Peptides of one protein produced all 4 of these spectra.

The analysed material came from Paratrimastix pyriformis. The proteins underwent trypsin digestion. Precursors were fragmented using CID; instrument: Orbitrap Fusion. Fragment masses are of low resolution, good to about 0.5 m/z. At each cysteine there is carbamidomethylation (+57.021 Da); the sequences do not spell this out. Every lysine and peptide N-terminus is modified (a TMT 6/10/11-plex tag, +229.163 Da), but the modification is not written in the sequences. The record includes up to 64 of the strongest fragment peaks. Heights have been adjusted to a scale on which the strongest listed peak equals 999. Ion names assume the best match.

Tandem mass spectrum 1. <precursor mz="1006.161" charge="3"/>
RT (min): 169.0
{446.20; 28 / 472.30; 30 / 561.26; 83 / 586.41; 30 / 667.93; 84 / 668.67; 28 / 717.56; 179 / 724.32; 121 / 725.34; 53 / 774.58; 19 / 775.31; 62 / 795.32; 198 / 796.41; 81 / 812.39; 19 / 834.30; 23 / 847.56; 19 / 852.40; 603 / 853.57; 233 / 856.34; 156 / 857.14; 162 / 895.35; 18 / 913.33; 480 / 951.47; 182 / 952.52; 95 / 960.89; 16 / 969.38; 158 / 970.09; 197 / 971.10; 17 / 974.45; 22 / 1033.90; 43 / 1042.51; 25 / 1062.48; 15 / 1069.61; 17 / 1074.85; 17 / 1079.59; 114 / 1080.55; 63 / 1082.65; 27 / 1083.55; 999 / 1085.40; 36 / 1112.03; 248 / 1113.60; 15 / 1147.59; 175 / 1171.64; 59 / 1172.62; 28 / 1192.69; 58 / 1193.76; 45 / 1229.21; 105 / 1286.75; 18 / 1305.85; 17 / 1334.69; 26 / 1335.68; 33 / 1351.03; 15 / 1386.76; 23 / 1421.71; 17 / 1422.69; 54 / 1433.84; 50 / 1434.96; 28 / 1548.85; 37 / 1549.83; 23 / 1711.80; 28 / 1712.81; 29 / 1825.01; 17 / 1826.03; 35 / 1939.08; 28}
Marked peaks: 446.20 [y4] | 472.30 [b2] | 561.26 [y5] | 667.93 [b9++] | 717.56 [b10++] | 724.32 [y6] | 725.34 [y6 13C] | 795.32 [y7] | 796.41 [y7 13C] | 812.39 [b5] | 834.30 [y8-H2O] | 852.40 [y8] | 853.57 [y8 13C] | 856.34 [b12++] | 913.33 [b13++ or b6] | 951.47 [y9] | 952.52 [y9 13C] | 969.38 [b14++] | 1042.51 [b7] | 1079.59 [y10] | 1080.55 [y10 13C] | 1112.03 [b17++] | 1171.64 [b8] | 1172.62 [b8 13C] | 1192.69 [y11] | 1193.76 [y11 13C] | 1334.69 [b9] | 1433.84 [b10] | 1434.96 [b10 13C] | 1548.85 [b11] | 1549.83 [b11 13C] | 1711.80 [b12] | 1712.81 [b12 13C] | 1825.01 [b13]
Sequences that fit: {"LEPDQTEEYVDYLLQVGAYDEAAR": "99%"}

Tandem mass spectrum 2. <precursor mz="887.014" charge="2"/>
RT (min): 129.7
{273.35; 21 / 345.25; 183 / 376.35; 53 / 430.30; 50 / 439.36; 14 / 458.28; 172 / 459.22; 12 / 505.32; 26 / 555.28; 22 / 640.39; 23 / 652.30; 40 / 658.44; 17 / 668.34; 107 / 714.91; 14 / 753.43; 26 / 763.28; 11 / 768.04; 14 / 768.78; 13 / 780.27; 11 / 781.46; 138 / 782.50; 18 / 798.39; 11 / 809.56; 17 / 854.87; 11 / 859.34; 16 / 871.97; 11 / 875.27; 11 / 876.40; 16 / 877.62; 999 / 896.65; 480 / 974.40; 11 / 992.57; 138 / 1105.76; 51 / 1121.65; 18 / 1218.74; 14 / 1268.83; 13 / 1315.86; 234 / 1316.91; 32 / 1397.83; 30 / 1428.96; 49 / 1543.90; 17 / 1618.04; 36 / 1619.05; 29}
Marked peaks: 345.25 [b1] | 376.35 [y1] | 430.30 [a2] | 458.28 [b2] | 459.22 [b2 13C] | 505.32 [y2] | 555.28 [b3] | 640.39 [a4] | 652.30 [y3] | 668.34 [b4] | 753.43 [a5] | 781.46 [b5] | 782.50 [b5 13C] | 877.62 [y5] | 896.65 [b6] | 992.57 [y6] | 1105.76 [y7] | 1121.65 [b8] | 1268.83 [b9] | 1315.86 [y9] | 1316.91 [y9 13C] | 1397.83 [b10] | 1428.96 [y10]
Sequences that fit: {"DLPLIDPQFEK": "99%"}

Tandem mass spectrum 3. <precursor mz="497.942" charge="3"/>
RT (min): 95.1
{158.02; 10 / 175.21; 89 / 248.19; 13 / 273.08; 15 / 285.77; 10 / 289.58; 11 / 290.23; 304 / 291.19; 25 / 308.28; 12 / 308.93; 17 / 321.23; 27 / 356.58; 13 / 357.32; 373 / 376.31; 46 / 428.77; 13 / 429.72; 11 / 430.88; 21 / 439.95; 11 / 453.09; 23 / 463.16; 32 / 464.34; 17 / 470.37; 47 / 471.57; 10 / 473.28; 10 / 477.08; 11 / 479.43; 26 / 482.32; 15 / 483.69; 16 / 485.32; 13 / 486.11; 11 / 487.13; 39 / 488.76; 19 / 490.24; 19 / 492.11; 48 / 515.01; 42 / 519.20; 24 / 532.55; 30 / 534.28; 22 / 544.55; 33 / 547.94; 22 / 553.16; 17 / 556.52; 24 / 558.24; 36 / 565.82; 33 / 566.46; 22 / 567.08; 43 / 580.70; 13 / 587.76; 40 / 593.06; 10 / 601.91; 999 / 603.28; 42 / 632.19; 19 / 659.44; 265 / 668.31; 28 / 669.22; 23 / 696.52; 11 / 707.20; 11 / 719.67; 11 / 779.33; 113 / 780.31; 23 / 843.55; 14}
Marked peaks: 175.21 [y1] | 290.23 [y2] | 357.32 [b4++] | 430.88 [b5++] | 492.11 [parent-H2O+++] | 519.20 [y4] | 544.55 [b7++] | 601.91 [b8++] | 659.44 [b9++] | 779.33 [y6] | 780.31 [y6 13C]
Sequences that fit: {"RLVDFLNDDR": "99%"}

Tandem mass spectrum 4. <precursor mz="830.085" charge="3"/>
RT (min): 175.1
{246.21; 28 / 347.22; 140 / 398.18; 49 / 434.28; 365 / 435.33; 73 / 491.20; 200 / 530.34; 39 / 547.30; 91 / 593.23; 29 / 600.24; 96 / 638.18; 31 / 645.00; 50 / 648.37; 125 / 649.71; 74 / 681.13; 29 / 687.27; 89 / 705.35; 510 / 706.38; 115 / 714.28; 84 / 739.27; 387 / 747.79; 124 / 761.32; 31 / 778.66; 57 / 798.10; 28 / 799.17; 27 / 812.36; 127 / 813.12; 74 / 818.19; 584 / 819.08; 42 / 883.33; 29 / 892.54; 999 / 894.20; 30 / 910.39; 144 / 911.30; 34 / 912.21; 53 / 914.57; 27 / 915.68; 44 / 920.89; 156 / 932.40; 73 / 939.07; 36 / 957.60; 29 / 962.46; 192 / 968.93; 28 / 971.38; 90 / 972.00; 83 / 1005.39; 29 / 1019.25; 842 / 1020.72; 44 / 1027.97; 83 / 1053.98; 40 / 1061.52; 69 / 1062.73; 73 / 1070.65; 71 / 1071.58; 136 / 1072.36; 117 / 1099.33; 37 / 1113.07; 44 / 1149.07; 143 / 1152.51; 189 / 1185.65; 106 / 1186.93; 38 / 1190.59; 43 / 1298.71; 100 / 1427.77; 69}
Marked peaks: 246.21 [y2] | 347.22 [y3] | 434.28 [y4] | 435.33 [y4 13C] | 530.34 [y5-NH3] | 547.30 [y5] | 600.24 [b3] | 648.37 [y6] | 687.27 [y7-H2O] | 705.35 [y7] | 706.38 [y7 13C] | 714.28 [b9++] | 818.19 [y8] | 819.08 [y8 13C] | 892.54 [b12++] | 910.39 [b5] | 911.30 [b5 13C] | 914.57 [y9-H2O] | 920.89 [b13++] | 932.40 [y9] | 962.46 [b14-H2O++] | 971.38 [b14++ or y17-H2O++] | 1019.25 [b15-H2O++] | 1027.97 [b15++] | 1061.52 [y10] | 1062.73 [b16-H2O++] | 1070.65 [b6] | 1071.58 [b16++] | 1113.07 [b17-H2O++] | 1185.65 [b7] | 1190.59 [y11] | 1298.71 [b8] | 1427.77 [b9]
Sequences that fit: {"LWAFYCDLEENLGTLSTAR": "99%"}

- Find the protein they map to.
  Pre-mRNA-splicing factor SYF1 (PAPYR_5977, A0ABQ8ULS6).

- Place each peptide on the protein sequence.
  DLPLIDPQFEK (67-77), LEPDQTEEYVDYLLQVGAYDEAAR (159-182), RLVDFLNDDR (183-192), LWAFYCDLEENLGTLSTAR (459-477).

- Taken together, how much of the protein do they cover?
  64 of 905 amino acid residues (7%).